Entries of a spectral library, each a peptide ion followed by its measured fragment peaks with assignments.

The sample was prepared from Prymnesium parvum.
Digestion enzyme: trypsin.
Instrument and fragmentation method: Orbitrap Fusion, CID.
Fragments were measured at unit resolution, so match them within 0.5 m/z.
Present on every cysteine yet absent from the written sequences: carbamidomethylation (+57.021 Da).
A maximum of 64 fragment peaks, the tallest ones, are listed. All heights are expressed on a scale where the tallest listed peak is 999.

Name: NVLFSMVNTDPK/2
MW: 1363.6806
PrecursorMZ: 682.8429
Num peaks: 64
214.13 186 b2
244.12 283 y2
299.23 77 a3
327.22 550 b3
359.17 126 y3
404.20 43
405.09 50
446.33 51
460.30 98 y4
474.24 281 b4
540.26 66
541.29 41
543.40 40 b5-18
544.30 45 b5-17
559.26 68
561.37 131 b5
562.17 50 b5 M+1
563.28 60
574.26 274 y5
576.26 249 y10^2+
610.41 171
642.59 48
646.24 88
653.22 80
654.39 100
655.30 178 y6-18
655.94 50
656.47 41
664.24 46
664.80 143
673.34 414 y6
673.80 465 parent-18^2+
674.35 133
692.36 53 b6
709.32 51
710.40 45
711.44 47
717.33 39
729.56 134
730.10 133
755.46 104
774.31 40 b7-17
784.14 61
791.42 166 b7
801.42 55
802.33 50
803.22 49
804.28 165 y7
804.64 97
805.46 39
806.47 47
807.35 60
812.94 77
813.45 60
873.50 77 y8-18
891.47 732 y8
905.56 71 b8
937.90 51
972.48 62
1006.53 187 b9
1038.54 999 y9
1121.57 297 b10
1151.61 815 y10
1152.35 48
Confidence: high, 99%

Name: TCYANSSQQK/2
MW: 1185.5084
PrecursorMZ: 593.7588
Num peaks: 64
209.89 20
218.12 18
227.11 89
234.06 46 a2
239.24 21
257.17 22 y2-18
258.21 31 y2-17
261.78 18
262.11 509 b2
263.06 49
275.23 72 y2
334.13 144
335.15 18
355.11 67
356.08 130
386.21 34 y3-17
403.20 57 y3
425.17 179 b3
426.12 46 b3 M+1
448.12 19
466.17 24
468.18 28 a4
478.19 42 b4-18
479.20 38
490.33 153 y4
491.27 37 y4 M+1
496.22 189 b4
496.99 27
497.31 31
530.31 25
543.19 51
543.70 45
546.30 18
548.16 27
559.23 24 y5-18
565.21 21
576.26 315
577.30 296 y5
577.97 36
578.35 38
584.74 159 parent-18^2+
585.25 253
585.79 93
610.30 78 b5
652.26 22
680.23 40 b6-17
691.36 295 y6
692.41 103 y6 M+1
697.23 60 b6
698.17 25 b6 M+1
749.14 34
762.40 390 y7
763.38 141 y7 M+1
766.24 21 b7-18
767.21 25 b7-17
894.32 20 b8-18
908.48 33 y8-17
912.43 42 b8
925.03 30
925.47 999 y8
926.47 534 y8 M+1
1023.40 19 b9-17
1040.46 51 b9
1041.30 19 b9 M+1
Confidence: high, 99%

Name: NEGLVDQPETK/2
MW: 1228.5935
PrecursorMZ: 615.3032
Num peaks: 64
201.15 170
226.16 78 b2-18
228.10 68
229.15 244
244.16 233 b2
261.14 166
300.23 567
301.08 264
360.30 80 y3-17
367.20 51
371.23 85
386.24 156 a4
399.22 348
414.22 361 b4
438.20 41
456.24 105 y4-18 or y8-18^2+
465.75 94
466.28 77
467.26 58
468.23 48
474.24 320 y4
475.80 60
483.23 50
484.29 42
485.32 57
496.26 71 b5-17
501.29 440
513.24 215 b5
537.28 82
538.31 72
570.25 56
589.22 52
597.31 90
598.19 220
602.28 115 y5
603.28 114
604.31 95
605.32 46
605.85 597 parent-18^2+
606.47 500
628.34 54 b6
660.38 116
674.31 55
675.46 63
717.38 516 y6
739.31 91 b7-17
745.38 102
746.47 203
747.32 46
756.40 135 b7
774.40 153
814.46 74
816.46 754 y7
830.54 70
831.47 999
870.38 46
902.47 74
929.58 112 y8
930.47 345
969.46 164 y9-17
986.59 375 y9
1001.56 294
1002.62 64
1083.52 110 b10
Confidence: high, 99%

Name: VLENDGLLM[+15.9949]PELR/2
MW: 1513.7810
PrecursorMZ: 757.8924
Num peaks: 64
288.22 53 y2
307.17 89
308.13 54
342.13 46 b3
420.16 87
437.24 54
513.94 42
514.37 999 y4
515.37 279 y4 M+1
566.28 60
567.08 67
571.24 128 b5
611.30 88 b6-17
616.33 226
617.36 100
643.12 48
651.82 60 y11^2+
652.40 81
658.47 44
661.31 522 y5
662.31 140 y5 M+1
679.29 195
684.08 50
686.73 55
700.56 52
705.65 195
724.36 119 b7-17
725.31 45 b7-17 M+1
725.86 80
736.46 70
738.25 47
739.80 50
740.33 159
740.94 43
741.38 101
741.98 74
743.21 46
746.14 50
748.86 221 parent-18^2+
749.40 308
750.03 49
774.49 385 y6
775.42 58 y6 M+1
779.46 72
836.44 392 b8-18
837.41 345
838.51 40
854.49 135 b8
899.34 116
900.33 60
944.55 137 y8
945.52 66 y8 M+1
966.40 58
983.53 81 b9-18
984.42 231 b9-17
985.43 88 b9-17 M+1
1001.50 443 b9
1002.54 158 b9 M+1
1059.44 72
1095.36 46
1173.62 125 y10
1174.76 53 y10 M+1
1207.66 90
1208.53 86
Confidence: high, 99%